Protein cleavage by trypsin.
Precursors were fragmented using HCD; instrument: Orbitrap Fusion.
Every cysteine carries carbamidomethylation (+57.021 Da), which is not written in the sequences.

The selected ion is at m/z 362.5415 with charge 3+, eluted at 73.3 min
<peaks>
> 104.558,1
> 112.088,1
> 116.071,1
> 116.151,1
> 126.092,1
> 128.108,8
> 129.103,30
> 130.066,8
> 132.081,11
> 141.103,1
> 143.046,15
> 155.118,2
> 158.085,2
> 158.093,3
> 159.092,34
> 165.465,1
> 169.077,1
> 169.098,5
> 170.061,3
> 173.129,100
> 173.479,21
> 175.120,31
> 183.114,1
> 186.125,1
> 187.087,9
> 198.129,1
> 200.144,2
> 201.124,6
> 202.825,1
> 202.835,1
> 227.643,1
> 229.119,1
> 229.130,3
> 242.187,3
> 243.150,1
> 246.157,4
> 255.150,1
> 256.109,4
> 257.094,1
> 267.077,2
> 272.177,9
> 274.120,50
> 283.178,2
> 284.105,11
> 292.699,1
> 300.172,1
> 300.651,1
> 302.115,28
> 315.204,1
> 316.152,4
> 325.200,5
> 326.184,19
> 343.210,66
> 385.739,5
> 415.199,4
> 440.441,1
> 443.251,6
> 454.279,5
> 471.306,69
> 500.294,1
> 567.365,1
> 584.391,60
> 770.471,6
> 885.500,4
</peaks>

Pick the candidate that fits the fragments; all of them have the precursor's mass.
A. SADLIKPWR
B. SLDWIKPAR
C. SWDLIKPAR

B: SLDWIKPAR. Per candidate, the matched b and y ions number 1 for A, 12 for B and 7 for C.

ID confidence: 99%
Marked peaks: 112.088 imm. R-NH3, 141.103 internal-PA-CO, 158.093 y1-NH3, 159.092 imm. W, 169.098 internal-PA, 173.129 a2, 175.120 y1, 183.114 b2-H2O, 201.124 b2, 227.643 y4-NH3++, 229.119 internal-LD, 229.130 y2-NH3, 242.187 internal-IK, 246.157 y2, 272.177 internal-WI-CO, 274.120 internal-DW-CO, 292.699 y5++, 300.172 internal-WI, 302.115 internal-DW, 316.152 b3, 325.200 y3-H2O, 326.184 y3-NH3, 343.210 y3, 385.739 y6++, 415.199 internal-LDW, 443.251 y7++, 454.279 y4-NH3, 471.306 y4, 567.365 y5-NH3, 584.391 y5, 770.471 y6, 885.500 y7